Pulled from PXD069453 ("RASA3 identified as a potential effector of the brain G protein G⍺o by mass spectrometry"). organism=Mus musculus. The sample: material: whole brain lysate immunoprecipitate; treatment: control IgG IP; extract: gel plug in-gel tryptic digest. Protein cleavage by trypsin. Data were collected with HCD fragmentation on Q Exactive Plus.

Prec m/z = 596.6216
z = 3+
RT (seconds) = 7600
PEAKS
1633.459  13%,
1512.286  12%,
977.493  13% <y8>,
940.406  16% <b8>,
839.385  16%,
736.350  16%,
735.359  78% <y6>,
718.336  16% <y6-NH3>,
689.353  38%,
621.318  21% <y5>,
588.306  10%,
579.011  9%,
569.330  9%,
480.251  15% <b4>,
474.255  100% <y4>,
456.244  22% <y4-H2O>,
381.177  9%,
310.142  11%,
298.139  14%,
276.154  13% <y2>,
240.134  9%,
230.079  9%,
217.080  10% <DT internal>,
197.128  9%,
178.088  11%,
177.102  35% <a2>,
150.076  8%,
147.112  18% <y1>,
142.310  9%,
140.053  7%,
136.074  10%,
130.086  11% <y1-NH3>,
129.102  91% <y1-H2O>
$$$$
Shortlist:
1. GFKFDTDELNFPTEK (secure, 99%)
PTMs: none
Theoretical neutral mass: 1786.8414 Da
Precursor error: +0.9 ppm
Bonds covered: 8 of 14
Protein match: Sodium/potassium-transporting ATPase subunit alpha-2 (Atp1a2, Q6PIE5)
Order taken from the database: G1-F4, D5-D7, P12-T13